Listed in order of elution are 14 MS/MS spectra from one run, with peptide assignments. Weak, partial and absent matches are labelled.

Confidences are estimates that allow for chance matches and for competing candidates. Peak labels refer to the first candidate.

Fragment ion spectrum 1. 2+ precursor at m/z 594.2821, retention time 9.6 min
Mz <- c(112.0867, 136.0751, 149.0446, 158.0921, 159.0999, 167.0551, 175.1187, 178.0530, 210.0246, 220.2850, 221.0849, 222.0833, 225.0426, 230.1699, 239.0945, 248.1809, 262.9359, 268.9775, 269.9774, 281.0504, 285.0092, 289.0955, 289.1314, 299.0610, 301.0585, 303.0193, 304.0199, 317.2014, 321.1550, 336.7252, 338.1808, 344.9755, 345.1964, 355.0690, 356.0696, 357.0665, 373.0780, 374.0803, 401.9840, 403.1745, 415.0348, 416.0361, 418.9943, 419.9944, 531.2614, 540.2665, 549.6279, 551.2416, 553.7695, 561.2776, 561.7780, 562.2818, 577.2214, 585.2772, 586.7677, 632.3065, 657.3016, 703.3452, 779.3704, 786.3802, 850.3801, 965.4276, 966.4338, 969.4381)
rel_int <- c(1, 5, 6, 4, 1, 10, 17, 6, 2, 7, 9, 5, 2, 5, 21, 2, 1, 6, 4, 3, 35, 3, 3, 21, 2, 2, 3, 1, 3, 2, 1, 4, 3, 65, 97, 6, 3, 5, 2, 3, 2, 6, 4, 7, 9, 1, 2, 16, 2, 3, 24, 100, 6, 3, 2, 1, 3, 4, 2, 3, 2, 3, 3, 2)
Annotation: 175.1187 is y1 +R, 338.1808 is y2 +Y, 657.3016 is y5 +TAM[Oxidation], 345.1964 is b1 +[TMT6plex]-D, 531.2614 is b3 +AD, 632.3065 is b4 +T, 703.3452 is b5 +A, 850.3801 is b6 +M[Oxidation], 158.0921 is y1-17, 321.1550 is y2-17, 779.3704 is y7-64, 786.3802 is b6-64, 317.2014 is a1, 562.2818 is precursor-64^2, 585.2772 is precursor-18^2, 112.0867 is imm(R-17), 136.0751 is imm(Y), 230.1699 is tag ion
Ranking:
1. [TMT6plex]-DADTAM[Oxidation]YR: fairly confident
Cleavages seen: 6 of 7 | Taxon: Oceanidesulfovibrio marinus | Residues the ladder does not order: A2-D3

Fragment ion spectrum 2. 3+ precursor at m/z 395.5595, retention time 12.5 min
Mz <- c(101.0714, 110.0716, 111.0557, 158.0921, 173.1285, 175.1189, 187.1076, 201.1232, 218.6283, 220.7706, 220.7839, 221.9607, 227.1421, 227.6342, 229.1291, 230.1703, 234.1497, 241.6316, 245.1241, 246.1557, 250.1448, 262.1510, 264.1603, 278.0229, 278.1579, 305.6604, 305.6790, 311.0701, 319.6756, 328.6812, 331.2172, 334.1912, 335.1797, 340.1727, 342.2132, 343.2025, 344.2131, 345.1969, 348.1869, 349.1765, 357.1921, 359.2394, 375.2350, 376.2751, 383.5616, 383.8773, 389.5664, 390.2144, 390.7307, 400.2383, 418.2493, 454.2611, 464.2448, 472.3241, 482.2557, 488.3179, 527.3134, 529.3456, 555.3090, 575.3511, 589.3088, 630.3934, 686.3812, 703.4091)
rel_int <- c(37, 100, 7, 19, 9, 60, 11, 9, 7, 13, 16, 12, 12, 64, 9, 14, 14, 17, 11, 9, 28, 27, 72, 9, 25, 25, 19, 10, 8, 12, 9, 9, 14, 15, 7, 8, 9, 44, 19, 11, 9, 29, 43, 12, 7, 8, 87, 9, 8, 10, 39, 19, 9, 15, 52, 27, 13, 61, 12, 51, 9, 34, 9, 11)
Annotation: 175.1189 is y1 +R, 262.1510 is y2 +S, 375.2350 is y3 +L, 488.3179 is y4 +L, 575.3511 is y5 +S, 703.4091 is y6 +Q, 345.1969 is b1 +[TMT6plex]-D, 482.2557 is b2 +H, 241.6316 is b2^2, 305.6604 is b3^2 +Q, 349.1765 is b4^2 +S, 158.0921 is y1-17, 245.1241 is y2-17, 686.3812 is y6-17, 343.2025 is y6-18^2, 464.2448 is b2-18, 340.1727 is b4-18^2, 454.2611 is a2, 101.0714 is imm(Q), 110.0716 is imm(H), 230.1703 is tag ion
Ranking:
1. [TMT6plex]-DHQSLLSR: confident
Cleavages seen: 7 of 7 | Residues the ladder does not order: none
Looks chimeric with: [TMT6plex]-TSHTGILAR [z=3] - 246.1557 is y2, 359.2394 is y3, 418.2493 is b2, 472.3241 is y4, 529.3456 is y5, 555.3090 is b3, 630.3934 is y6

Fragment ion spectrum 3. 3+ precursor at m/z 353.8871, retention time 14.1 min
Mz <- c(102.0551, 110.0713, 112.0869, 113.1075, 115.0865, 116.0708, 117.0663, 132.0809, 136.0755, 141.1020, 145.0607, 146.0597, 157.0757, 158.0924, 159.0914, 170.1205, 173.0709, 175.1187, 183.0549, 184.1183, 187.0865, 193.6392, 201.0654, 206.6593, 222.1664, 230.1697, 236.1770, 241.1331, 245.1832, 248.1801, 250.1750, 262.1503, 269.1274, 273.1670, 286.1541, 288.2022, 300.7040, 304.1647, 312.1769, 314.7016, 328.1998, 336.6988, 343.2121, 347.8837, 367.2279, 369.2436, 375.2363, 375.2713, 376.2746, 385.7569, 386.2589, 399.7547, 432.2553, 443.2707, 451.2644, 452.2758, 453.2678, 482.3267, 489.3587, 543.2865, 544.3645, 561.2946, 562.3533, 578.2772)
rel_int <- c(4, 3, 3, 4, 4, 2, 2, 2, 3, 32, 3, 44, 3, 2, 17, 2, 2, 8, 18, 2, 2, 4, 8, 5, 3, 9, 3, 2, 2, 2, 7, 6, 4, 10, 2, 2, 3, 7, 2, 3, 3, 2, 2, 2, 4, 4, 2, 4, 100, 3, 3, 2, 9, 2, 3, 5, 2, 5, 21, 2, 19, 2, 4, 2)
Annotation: 175.1187 is y1 +R, 262.1503 is y2 +S, 375.2363 is y3 +L, 432.2553 is y4 +G, 561.2946 is y5 +E, 193.6392 is b1^2 +[TMT6plex]-R, 314.7016 is b3^2 +LE, 343.2121 is b4^2 +G, 399.7547 is b5^2 +L, 443.2707 is b6^2 +S, 158.0924 is y1-17, 543.2865 is y5-18, 482.3267 is b2-17, 347.8837 is precursor-18^3, 102.0551 is imm(E), 112.0869 is imm(R-17), 230.1697 is tag ion
Ranking:
1. [TMT6plex]-RLEGLSR: fairly confident
Cleavages seen: 6 of 6 | Taxon: Oceanidesulfovibrio marinus | Residues the ladder does not order: none

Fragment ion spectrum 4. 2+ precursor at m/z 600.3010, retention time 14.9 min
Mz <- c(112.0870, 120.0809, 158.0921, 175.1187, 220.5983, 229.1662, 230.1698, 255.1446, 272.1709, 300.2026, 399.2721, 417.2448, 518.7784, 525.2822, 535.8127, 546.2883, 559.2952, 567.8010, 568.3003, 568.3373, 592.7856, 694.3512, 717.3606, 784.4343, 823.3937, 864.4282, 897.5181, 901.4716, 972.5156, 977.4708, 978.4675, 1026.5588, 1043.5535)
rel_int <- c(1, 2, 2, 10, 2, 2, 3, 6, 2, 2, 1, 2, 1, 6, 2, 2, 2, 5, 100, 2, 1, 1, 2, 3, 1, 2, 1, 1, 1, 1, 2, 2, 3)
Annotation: 175.1187 is y1 +R, 272.1709 is y2 +P, 694.3512 is y6, 823.3937 is y7 +E, 158.0921 is y1-17, 255.1446 is y2-17, 717.3606 is b5-64, 864.4282 is b6-64, 568.3003 is precursor-64^2, 112.0870 is imm(R-17), 120.0809 is imm(F), 230.1698 is tag ion
Ranking:
1. [TMT6plex]-M[Oxidation]ESSTFPR: fairly confident
Cleavages seen: 4 of 7 | Taxon: Oceanidesulfovibrio marinus | Residues the ladder does not order: S3-F6

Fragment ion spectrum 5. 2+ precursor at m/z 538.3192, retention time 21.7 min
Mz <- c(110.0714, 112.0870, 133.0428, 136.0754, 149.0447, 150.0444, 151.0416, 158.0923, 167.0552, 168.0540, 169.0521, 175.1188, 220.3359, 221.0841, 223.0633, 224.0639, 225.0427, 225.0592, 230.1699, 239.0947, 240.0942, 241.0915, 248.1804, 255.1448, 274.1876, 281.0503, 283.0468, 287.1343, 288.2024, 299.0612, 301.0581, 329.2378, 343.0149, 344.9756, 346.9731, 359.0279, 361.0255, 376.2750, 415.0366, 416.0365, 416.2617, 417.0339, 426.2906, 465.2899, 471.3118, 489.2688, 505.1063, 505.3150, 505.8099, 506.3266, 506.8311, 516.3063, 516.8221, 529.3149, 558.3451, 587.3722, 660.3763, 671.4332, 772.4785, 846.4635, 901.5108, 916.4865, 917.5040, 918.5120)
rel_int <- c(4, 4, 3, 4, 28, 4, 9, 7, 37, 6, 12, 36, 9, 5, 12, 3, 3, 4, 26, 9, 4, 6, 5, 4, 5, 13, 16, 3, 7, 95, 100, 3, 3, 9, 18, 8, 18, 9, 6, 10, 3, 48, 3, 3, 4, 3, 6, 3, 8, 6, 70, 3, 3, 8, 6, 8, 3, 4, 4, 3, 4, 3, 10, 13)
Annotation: 175.1188 is y1 +R, 471.3118 is b3 +[TMT6plex]-GAI, 558.3451 is b4 +S, 671.4332 is b5 +I, 772.4785 is b6 +T, 901.5108 is b7 +E, 158.0923 is y1-17, 287.1343 is y2-17, 529.3149 is precursor-18^2, 112.0870 is imm(R-17), 230.1699 is tag ion
Ranking:
1. [TMT6plex]-GAISITER: fairly confident
Cleavages seen: 5 of 7 | Taxon: Oceanidesulfovibrio marinus | Residues the ladder does not order: G1-I3

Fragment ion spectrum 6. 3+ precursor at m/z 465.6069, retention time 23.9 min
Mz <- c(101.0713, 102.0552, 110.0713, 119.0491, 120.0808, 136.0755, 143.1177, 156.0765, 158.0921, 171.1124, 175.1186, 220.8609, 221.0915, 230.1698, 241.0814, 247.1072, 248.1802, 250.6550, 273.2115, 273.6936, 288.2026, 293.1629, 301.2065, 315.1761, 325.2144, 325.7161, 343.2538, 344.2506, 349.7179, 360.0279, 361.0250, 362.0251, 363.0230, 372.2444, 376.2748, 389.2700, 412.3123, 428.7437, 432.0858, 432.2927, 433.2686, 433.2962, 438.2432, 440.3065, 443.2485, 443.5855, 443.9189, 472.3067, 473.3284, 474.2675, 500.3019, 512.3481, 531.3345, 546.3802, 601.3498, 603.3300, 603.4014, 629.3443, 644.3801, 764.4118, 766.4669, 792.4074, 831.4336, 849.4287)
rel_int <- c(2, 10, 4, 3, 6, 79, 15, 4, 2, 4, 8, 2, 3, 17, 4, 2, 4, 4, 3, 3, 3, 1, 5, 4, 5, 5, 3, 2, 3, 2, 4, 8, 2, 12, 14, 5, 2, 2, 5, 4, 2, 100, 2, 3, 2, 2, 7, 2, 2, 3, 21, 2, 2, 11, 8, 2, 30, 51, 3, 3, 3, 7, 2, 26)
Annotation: 376.2748 is y1 +K[TMT6plex], 433.2962 is y2 +G, 546.3802 is y3 +I, 273.6936 is y3^2, 603.4014 is y4 +G, 766.4669 is y5 +Y, 301.2065 is b1 +[TMT6plex]-A, 372.2444 is b2 +A, 500.3019 is b3 +Q, 629.3443 is b4 +E, 792.4074 is b5 +Y, 849.4287 is b6 +G, 273.2115 is a1, 344.2506 is a2, 472.3067 is a3, 601.3498 is a4, 764.4118 is a5, 143.1177 is int(GI-28), 171.1124 is int(GI), 221.0915 is int(YG), 101.0713 is imm(Q), 102.0552 is imm(E), 136.0755 is imm(Y), 230.1698 is tag ion
Ranking:
1. [TMT6plex]-AAQEYGIGK[TMT6plex]: confident
Cleavages seen: 8 of 8 | Taxon: Oceanidesulfovibrio marinus | Residues the ladder does not order: none

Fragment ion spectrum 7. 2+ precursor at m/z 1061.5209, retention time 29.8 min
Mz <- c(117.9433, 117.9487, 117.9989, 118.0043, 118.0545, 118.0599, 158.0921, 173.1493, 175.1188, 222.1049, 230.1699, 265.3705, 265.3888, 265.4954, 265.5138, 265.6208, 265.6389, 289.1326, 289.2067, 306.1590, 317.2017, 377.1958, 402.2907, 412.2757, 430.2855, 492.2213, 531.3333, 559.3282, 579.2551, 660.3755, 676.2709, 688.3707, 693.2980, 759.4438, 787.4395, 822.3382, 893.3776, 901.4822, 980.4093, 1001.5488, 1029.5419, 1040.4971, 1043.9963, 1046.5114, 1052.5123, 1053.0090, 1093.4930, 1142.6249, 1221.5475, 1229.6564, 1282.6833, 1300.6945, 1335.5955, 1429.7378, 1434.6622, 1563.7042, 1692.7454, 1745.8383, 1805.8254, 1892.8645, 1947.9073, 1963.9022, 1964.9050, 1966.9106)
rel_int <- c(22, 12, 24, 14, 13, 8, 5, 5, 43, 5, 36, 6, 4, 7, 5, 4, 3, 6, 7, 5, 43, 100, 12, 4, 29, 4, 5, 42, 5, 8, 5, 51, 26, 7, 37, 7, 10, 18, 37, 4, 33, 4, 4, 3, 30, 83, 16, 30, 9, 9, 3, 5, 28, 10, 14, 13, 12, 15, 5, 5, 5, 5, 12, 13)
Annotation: 175.1188 is y1 +R, 306.1590 is y2 +M, 377.1958 is y3 +A, 492.2213 is y4 +D, 579.2551 is y5 +S, 693.2980 is y6 +N, 822.3382 is y7 +E, 893.3776 is y8 +A, 980.4093 is y9 +S, 1093.4930 is y10 +I, 1221.5475 is y11 +Q, 1335.5955 is y12 +N, 1434.6622 is y13 +V, 1563.7042 is y14 +E, 1692.7454 is y15 +E, 1805.8254 is y16 +I, 317.2017 is b1 +[TMT6plex]-S, 430.2855 is b2 +I, 559.3282 is b3 +E, 688.3707 is b4 +E, 787.4395 is b5 +V, 901.4822 is b6 +N, 1029.5419 is b7 +Q, 1142.6249 is b8 +I, 1229.6564 is b9 +S, 1300.6945 is b10 +A, 1429.7378 is b11 +E, 1745.8383 is b14 +NSD, 1947.9073 is b16 +AM, 158.0921 is y1-17, 289.1326 is y2-17, 676.2709 is y6-17, 412.2757 is b2-18, 1282.6833 is b10-18, 289.2067 is a1, 402.2907 is a2, 531.3333 is a3, 660.3755 is a4, 759.4438 is a5, 1001.5488 is a7, 1052.5123 is precursor-18^2, 1053.0090 is precursor-17^2, 230.1699 is tag ion
Ranking:
1. [TMT6plex]-SIEEVNQISAENSDAMR: confident
Cleavages seen: 16 of 16 | Residues the ladder does not order: none

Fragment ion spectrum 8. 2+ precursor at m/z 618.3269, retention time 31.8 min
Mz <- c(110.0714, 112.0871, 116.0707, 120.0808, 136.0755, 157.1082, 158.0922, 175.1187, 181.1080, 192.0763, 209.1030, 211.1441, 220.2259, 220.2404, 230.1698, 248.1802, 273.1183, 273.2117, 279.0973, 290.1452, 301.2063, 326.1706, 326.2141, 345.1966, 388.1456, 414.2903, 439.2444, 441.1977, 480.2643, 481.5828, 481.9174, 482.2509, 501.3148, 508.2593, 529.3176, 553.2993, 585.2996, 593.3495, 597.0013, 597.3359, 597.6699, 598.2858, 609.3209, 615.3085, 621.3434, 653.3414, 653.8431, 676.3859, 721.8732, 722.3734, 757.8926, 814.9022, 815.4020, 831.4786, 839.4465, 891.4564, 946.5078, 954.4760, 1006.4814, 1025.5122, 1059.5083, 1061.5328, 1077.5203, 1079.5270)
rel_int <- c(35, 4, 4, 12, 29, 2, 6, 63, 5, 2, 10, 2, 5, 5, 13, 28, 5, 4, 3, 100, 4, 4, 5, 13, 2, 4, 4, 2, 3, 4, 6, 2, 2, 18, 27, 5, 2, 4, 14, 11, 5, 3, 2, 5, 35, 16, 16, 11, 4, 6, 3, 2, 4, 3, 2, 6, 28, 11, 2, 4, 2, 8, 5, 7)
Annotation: 175.1187 is y1 +R, 290.1452 is y2 +D, 615.3085 is y5 +PLD, 891.4564 is y7 +YL, 345.1966 is b1 +[TMT6plex]-D, 508.2593 is b2 +Y, 621.3434 is b3 +L, 831.4786 is b5 +PL, 946.5078 is b6 +D, 1061.5328 is b7 +D, 157.1082 is y1-18, 158.0922 is y1-17, 273.1183 is y2-17, 388.1456 is y3-17, 598.2858 is y5-17, 480.2643 is a2, 593.3495 is a3, 609.3209 is precursor-18^2, 211.1441 is int(LP), 326.1706 is int(PLD), 441.1977 is int(PLDD), 112.0871 is imm(R-17), 136.0755 is imm(Y), 230.1698 is tag ion
Ranking:
1. [TMT6plex]-DYLPLDDR: confident
Cleavages seen: 6 of 7 | Residues the ladder does not order: P4-L5

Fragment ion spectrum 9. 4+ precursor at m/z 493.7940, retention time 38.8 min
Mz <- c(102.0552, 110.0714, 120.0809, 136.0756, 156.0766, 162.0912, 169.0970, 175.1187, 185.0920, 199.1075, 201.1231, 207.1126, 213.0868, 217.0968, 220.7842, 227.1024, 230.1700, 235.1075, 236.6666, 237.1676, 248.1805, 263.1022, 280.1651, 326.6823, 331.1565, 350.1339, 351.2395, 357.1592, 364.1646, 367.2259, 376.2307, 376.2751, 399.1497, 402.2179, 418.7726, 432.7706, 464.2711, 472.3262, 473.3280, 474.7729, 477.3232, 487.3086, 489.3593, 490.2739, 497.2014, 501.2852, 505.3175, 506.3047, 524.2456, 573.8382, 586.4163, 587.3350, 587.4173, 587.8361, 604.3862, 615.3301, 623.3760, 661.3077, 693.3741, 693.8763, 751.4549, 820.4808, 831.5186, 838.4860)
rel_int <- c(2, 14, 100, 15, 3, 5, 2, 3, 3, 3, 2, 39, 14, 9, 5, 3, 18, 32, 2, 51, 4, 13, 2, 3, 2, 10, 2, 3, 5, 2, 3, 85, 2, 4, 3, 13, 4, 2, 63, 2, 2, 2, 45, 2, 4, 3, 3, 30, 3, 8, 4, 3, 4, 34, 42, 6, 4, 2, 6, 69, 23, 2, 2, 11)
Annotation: 376.2751 is y1 +K[TMT6plex], 473.3280 is y2 +P, 237.1676 is y2^2, 586.4163 is y3 +L, 693.3741 is y9^2, 351.2395 is b2^2 +[TMT6plex]-K[TMT6plex]N, 432.7706 is b3^2 +Y, 506.3047 is b4^2 +F, 587.8361 is b5^2 +Y, 693.8763 is b7^2 +PD, 185.0920 is int(PD-28), 213.0868 is int(PD), 120.0809 is imm(F), 136.0756 is imm(Y), 230.1700 is tag ion
Ranking:
1. [TMT6plex]-K[TMT6plex]NYFYPDLPK[TMT6plex]: confident
Cleavages seen: 8 of 9 | Taxon: Oceanidesulfovibrio marinus | Residues the ladder does not order: P6-D7

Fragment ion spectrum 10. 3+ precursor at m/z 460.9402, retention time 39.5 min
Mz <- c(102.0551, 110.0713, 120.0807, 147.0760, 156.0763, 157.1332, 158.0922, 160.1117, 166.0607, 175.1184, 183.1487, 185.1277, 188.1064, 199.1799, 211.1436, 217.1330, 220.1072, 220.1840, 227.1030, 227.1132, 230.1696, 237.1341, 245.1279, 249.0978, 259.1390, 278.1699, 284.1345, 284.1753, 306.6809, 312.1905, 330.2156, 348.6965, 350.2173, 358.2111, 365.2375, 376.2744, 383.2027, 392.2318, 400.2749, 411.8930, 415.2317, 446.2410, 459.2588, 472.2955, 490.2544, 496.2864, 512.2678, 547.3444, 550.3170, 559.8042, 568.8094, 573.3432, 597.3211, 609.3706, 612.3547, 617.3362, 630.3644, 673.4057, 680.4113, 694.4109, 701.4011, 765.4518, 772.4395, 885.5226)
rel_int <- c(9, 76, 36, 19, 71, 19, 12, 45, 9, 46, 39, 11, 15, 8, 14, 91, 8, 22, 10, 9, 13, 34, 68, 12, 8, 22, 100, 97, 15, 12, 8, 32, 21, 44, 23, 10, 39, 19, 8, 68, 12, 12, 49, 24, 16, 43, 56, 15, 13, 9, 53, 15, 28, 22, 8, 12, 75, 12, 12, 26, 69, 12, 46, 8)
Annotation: 147.0760 is y1 +Q, 284.1345 is y2 +H, 383.2027 is y3 +V, 496.2864 is y4 +L, 609.3706 is y5 +L, 680.4113 is y6 +A, 472.2955 is b2 +[TMT6plex]-EL, 573.3432 is b3 +T, 630.3644 is b4 +G, 701.4011 is b5 +A, 772.4395 is b6 +A, 885.5226 is b7 +L, 612.3547 is b4-18, 673.4057 is a5, 350.2173 is int(LVH), 102.0551 is imm(E), 110.0713 is imm(H), 230.1696 is tag ion
Ranking:
1. [TMT6plex]-ELTGAALLVHQ: confident
Cleavages seen: 9 of 10 | Taxon: Oceanidesulfovibrio marinus | Residues the ladder does not order: E1-L2

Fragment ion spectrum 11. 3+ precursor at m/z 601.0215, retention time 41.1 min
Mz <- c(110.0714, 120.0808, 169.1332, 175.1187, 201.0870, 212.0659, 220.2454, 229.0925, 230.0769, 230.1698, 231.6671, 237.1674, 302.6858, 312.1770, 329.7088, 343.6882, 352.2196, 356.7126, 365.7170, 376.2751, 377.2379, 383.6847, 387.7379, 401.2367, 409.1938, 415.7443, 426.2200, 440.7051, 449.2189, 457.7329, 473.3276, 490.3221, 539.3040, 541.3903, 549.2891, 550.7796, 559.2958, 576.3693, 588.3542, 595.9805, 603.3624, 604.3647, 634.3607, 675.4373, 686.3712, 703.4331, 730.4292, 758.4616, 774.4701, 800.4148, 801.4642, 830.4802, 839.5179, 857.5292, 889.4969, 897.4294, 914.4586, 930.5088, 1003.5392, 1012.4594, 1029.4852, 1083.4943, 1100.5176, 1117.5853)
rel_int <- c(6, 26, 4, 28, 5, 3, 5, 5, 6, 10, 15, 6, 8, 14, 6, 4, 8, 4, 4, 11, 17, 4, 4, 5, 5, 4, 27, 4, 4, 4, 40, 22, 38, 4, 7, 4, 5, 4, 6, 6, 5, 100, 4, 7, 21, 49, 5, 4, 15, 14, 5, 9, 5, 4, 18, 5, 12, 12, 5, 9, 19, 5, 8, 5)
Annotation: 376.2751 is y1 +K[TMT6plex], 473.3276 is y2 +P, 237.1674 is y2^2, 588.3542 is y3 +D, 758.4616 is y5 +GL, 730.4292 is b5, 801.4642 is b6 +A, 930.5088 is b7 +E, 230.1698 is tag ion
Ranking:
1. [TMT6plex]-LSQTAAEIGLDPK[TMT6plex]: fairly confident
Cleavages seen: 7 of 12 | Taxon: Oceanidesulfovibrio marinus | Residues the ladder does not order: L1-A5, G9-L10
Looks chimeric with: [TMT6plex]-VIVTNTIPVEEK[TMT6plex] [z=3] - 541.3903 is b3, 634.3607 is y3, 830.4802 is y5, 857.5292 is b6

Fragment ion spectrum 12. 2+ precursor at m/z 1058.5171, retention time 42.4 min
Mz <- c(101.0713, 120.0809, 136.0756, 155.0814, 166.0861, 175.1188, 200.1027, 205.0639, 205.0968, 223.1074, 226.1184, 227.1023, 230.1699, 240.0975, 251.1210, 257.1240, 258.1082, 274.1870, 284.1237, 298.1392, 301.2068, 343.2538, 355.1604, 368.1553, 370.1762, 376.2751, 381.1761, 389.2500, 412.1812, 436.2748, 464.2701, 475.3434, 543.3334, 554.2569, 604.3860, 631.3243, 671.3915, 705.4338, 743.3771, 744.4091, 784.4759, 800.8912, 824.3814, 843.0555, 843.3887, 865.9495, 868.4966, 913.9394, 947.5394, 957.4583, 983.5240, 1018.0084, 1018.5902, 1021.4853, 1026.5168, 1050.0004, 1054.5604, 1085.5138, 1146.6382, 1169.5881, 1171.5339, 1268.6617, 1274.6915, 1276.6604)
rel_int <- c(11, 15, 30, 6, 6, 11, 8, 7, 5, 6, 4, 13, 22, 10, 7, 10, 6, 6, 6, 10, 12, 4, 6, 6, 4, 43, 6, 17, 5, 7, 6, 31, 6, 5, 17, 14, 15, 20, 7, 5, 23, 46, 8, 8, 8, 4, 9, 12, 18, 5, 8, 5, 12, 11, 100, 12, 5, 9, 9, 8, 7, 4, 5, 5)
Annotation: 175.1188 is y1 +R, 389.2500 is y3 +TI, 301.2068 is b1 +[TMT6plex]-A, 464.2701 is b2 +Y, 824.3814 is b5 +MND, 436.2748 is a2, 1026.5168 is precursor-64^2, 1050.0004 is precursor-17^2, 136.0756 is imm(Y), 230.1699 is tag ion
Ranking:
1. [TMT6plex]-AYMNDALEM[Oxidation]TGLGDTIR: tentative
2. [TMT6plex]-AYM[Oxidation]NDALEMTGLGDTIR: doubtful
Taxon: Oceanidesulfovibrio marinus

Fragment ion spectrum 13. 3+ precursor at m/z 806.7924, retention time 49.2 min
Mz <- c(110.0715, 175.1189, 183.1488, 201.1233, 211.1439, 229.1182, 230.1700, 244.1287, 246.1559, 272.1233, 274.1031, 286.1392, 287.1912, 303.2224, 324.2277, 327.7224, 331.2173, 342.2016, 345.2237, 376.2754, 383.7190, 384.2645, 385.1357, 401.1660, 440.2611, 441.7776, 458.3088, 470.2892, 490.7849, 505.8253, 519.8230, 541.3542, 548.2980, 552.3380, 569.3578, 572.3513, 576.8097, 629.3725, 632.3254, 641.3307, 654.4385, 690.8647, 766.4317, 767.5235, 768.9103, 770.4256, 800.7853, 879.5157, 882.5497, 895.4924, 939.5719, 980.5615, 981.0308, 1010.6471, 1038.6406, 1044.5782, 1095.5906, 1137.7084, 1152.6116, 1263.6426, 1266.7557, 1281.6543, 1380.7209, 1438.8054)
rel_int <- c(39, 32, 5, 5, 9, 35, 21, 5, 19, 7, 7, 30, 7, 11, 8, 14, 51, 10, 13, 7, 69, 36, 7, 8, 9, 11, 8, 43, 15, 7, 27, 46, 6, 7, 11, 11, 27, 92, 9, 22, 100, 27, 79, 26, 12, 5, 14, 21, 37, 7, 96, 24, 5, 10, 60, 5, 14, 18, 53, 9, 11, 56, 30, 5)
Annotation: 175.1189 is y1 +R, 246.1559 is y2 +A, 345.2237 is y3 +V, 458.3088 is y4 +L, 572.3513 is y5 +N, 629.3725 is y6 +G, 766.4317 is y7 +H, 383.7190 is y7^2, 879.5157 is y8 +L, 440.2611 is y8^2, 980.5615 is y9 +T, 490.7849 is y9^2, 1095.5906 is y10 +D, 548.2980 is y10^2, 1152.6116 is y11 +G, 576.8097 is y11^2, 1281.6543 is y12 +E, 641.3307 is y12^2, 1380.7209 is y13 +V, 690.8647 is y13^2, 768.9103 is y15^2 +GV, 1044.5782 is y20^2, 331.2173 is b1 +[TMT6plex]-T, 541.3542 is b3 +PL, 654.4385 is b4 +L, 767.5235 is b5 +L, 882.5497 is b6 +D, 939.5719 is b7 +G, 1038.6406 is b8 +V, 1137.7084 is b9 +V, 1266.7557 is b10 +E, 1438.8054 is b12 +GD, 895.4924 is b15^2 +TLH, 981.0308 is b17^2 +GN, 1263.6426 is y12-18, 632.3254 is y12-18^2, 303.2224 is a1, 1010.6471 is a8, 800.7853 is precursor-18^3, 183.1488 is int(PL-28), 201.1233 is int(LD-28), 211.1439 is int(PL), 229.1182 is int(LD), 272.1233 is int(DGV), 274.1031 is int(GDT), 286.1392 is int(LDG), 324.2277 is int(PLL), 342.2016 is int(LLD), 401.1660 is int(VEGD), 552.3380 is int(PLLLD), 110.0715 is imm(H), 230.1700 is tag ion
Ranking:
1. [TMT6plex]-TPLLLDGVVEGDTLHGNLVAR: confident
Cleavages seen: 19 of 20 | Taxon: Oceanidesulfovibrio marinus | Residues the ladder does not order: P2-L3

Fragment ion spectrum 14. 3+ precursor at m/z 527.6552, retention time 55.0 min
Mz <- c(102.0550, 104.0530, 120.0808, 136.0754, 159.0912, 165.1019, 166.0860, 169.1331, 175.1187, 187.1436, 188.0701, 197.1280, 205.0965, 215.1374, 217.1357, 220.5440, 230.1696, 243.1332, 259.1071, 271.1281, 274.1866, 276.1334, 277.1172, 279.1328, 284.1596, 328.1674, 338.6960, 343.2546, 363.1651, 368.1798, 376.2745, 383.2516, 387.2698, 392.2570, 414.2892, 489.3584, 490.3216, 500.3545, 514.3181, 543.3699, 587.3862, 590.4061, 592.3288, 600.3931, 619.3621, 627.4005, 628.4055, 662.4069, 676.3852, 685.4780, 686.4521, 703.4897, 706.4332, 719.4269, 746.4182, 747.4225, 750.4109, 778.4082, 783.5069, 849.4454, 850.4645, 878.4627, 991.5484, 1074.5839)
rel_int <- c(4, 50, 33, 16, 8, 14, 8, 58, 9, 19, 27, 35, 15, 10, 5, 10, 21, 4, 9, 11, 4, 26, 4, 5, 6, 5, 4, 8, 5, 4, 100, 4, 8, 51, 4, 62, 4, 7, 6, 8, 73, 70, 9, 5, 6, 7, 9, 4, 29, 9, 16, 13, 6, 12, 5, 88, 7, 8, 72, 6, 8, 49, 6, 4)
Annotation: 376.2745 is y1 +K[TMT6plex], 489.3584 is y2 +L, 590.4061 is y3 +T, 703.4897 is y4 +L, 343.2546 is b1 +[TMT6plex]-L, 490.3216 is b2 +F, 619.3621 is b3 +E, 676.3852 is b4 +G, 747.4225 is b5 +A, 878.4627 is b6 +M, 991.5484 is b7 +L, 685.4780 is y4-18, 1074.5839 is b8-18, 719.4269 is a5, 850.4645 is a6, 187.1436 is int(LT-28), 197.1280 is int(LT-18), 215.1374 is int(LT), 259.1071 is int(FE-18), 277.1172 is int(FE), 102.0550 is imm(E), 104.0530 is imm(M), 120.0808 is imm(F), 230.1696 is tag ion
Ranking:
1. [TMT6plex]-LFEGAMLTLK[TMT6plex]: confident
Cleavages seen: 9 of 9 | Taxon: Oceanidesulfovibrio marinus | Residues the ladder does not order: none

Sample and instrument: Biological source: Oceanidesulfovibrio marinus. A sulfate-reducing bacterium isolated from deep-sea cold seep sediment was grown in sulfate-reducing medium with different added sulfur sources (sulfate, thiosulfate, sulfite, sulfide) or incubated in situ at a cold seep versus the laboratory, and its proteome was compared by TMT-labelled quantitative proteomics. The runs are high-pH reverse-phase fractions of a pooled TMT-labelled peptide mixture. Sample details: run type: fraction series; strain: CS1; material: cells. The proteins were cleaved with trypsin. The instrument in this experiment was Q Exactive Plus; ions were fragmented by HCD.